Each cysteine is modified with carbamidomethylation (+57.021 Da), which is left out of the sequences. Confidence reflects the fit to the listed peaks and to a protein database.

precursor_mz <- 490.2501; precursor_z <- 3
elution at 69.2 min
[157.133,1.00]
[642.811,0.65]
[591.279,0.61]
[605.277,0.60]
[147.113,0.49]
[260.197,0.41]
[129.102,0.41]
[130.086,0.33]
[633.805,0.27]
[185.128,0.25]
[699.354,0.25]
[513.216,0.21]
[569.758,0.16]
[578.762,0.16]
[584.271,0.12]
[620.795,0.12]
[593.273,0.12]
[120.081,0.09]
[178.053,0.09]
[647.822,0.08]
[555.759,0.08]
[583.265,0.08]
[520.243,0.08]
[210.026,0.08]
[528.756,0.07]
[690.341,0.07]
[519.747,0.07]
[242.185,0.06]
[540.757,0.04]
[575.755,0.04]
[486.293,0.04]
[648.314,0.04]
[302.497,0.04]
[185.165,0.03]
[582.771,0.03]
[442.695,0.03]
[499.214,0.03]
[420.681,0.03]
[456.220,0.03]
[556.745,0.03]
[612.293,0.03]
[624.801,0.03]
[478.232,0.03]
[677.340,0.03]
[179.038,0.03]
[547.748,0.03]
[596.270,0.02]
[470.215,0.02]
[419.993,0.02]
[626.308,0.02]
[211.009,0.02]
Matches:
1) ALVEQGFTVPEIK and a calcium ion in place of two protons (+37.947 Da), position not fixed by the fragments | 0.90
Source protein: Apolipoprotein B-100 (APOB, P04114); Location: 2579-2591; Protein's organism: Homo sapiens; Observed mass: 1467.728 Da
What each peak is: 157.133 (a2), 642.811 (y11^2), 147.113 (y1), 260.197 (y2), 129.102 (y1-H2O), 130.086 (y1-NH3), 633.805 (y11-H2O^2), 185.128 (b2), 699.354 (y12^2), 584.271 (y10-H2O^2), 593.273 (y10^2), 120.081 (immonium F), 690.341 (y12-H2O^2), 242.185 (y2-H2O), 486.293 (y4)

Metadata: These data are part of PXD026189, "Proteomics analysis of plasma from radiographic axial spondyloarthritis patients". Organism of origin: Homo sapiens. Recorded for this sample: material: depleted plasma; treatment: adalimumab; clinical group: axial spondyloarthritis, responder. The peptides come from proteins digested with trypsin. Instrument | Q Exactive HF.